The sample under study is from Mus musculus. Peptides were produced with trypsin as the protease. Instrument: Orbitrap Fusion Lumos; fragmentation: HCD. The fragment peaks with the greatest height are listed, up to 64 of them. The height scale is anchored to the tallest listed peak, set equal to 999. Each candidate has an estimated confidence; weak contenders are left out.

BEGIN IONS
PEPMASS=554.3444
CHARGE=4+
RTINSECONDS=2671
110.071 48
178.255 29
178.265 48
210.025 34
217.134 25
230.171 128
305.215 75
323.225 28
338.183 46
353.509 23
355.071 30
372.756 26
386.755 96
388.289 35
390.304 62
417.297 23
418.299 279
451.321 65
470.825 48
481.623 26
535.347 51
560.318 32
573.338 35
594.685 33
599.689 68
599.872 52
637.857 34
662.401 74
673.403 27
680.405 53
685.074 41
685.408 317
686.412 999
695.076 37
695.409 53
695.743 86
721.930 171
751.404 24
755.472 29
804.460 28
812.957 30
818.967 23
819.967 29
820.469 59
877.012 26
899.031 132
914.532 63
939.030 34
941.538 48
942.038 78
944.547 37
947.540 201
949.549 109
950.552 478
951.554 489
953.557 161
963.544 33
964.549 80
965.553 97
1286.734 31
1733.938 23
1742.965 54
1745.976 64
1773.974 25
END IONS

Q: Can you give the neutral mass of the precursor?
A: 2213.348 Da, calculated as (m/z − 1.00728) × 4.

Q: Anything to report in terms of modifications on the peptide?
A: Yes (a TMTpro tag on the N-terminus, a TMTpro tag on K10 and a TMTpro tag on K11).

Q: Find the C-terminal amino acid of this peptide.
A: Lysine [K].

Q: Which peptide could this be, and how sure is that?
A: {"(+304.21)-IPTRPFEEGK(+304.21)K(+304.21)": "99%"}

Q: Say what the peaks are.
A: b1 = 418.30, y7²⁺ = 721.93, y10²⁺ = 899.03, b4²⁺ = 386.76, intact tag = 305.22, y10³⁺ = 599.69, y1 = 451.32, a1 = 390.30, y5²⁺ = 599.87, y4²⁺ = 535.35, y3²⁺ = 470.83, b7²⁺ = 573.34, b8²⁺ = 637.86, b4-NH3 = 755.47, y6²⁺ = 673.40, y7³⁺ = 481.62